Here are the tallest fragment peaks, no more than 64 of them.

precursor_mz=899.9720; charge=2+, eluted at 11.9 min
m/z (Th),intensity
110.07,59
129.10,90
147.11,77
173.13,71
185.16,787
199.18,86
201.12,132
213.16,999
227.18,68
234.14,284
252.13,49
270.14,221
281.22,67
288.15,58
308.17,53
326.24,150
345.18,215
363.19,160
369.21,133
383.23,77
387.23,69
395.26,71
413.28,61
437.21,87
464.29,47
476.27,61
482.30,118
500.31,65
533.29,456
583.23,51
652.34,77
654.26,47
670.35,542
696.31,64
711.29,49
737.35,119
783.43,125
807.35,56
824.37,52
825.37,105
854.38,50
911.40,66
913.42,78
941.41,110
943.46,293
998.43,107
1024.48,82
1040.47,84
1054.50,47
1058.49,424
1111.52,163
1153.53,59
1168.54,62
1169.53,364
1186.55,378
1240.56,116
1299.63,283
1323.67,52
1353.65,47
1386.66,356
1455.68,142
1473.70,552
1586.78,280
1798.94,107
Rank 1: VLISSLQDC[+57.0215]LHGIESK
P(correct): 99%
Lower-ranked matches: none in contention
Modified residues: carbamidomethylation on C9
Molecular formula: C77H131N21O26S
Monoisotopic mass: 1797.9295 Da
Precursor error: -0.0 ppm
Intensity explained: 82%
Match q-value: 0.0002
Matched peaks:
147.11 y1
234.14 y2
363.19 y3
476.27 y4
533.29 y5
670.35 y6
783.43 y7
943.46 y8
1058.49 y9
1186.55 y10
1299.63 y11
1386.66 y12
1473.70 y13
737.35 y13^2
1586.78 y14
213.16 b2
326.24 b3
413.28 b4
500.31 b5
1323.67 b12
129.10 y1-H2O
345.18 y3-H2O
652.34 y6-H2O
1168.54 y10-H2O
1169.53 y10-NH3
1455.68 y13-H2O
395.26 b4-H2O
482.30 b5-H2O
185.16 a2
1798.94 prec
173.13 int(IS-CO)
199.18 int(LI-CO)
201.12 int(IS)
227.18 int(LI)
270.14 int(ISS-H2O)
288.15 int(ISS)
308.17 int(LHG)
437.21 int(HGIE)
110.07 immonium H

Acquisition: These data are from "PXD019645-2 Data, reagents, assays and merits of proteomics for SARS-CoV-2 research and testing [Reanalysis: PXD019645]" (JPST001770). Digest: trypsin. Instrument | Orbitrap Fusion Lumos.